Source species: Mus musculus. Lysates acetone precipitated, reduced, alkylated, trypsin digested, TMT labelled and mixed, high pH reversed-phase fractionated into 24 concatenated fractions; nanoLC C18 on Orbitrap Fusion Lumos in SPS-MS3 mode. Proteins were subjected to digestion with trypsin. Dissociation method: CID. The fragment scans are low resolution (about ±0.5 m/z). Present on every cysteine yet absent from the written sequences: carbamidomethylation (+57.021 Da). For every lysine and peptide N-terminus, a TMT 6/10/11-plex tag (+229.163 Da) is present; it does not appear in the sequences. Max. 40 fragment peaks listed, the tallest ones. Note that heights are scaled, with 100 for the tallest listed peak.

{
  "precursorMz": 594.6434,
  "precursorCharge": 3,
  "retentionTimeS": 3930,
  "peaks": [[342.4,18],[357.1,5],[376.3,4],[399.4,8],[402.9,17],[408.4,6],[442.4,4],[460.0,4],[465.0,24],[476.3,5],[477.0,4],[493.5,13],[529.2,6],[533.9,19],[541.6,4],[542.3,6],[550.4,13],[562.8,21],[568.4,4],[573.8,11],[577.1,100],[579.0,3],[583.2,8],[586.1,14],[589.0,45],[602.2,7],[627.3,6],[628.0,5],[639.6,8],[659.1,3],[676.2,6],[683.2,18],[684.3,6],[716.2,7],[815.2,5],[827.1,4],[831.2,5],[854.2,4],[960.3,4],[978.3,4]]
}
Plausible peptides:
#1 LCPGSALGNPGPEQR (99%)
Calculated monoisotopic mass: 1780.9093 Da
Intensity explained: 28%
Bonds covered: 6 of 14
Source protein: Anion exchange protein 3 (Slc4a3, P16283)
Position in protein: 235-249
Species: Mus musculus
Precursor neutral mass: 1780.908 Da
Stretches of unproven order: L1-A6, P12-R15
Fragment matches: b7^2+ (465.0), y6^2+ (342.4), y6 (683.2), y5 (586.1), b8^2+ (493.5), b9^2+ (550.4), y4 (529.2), b11^2+ (627.3), y6 isotope (684.3), b6 (815.2), y8 (854.2)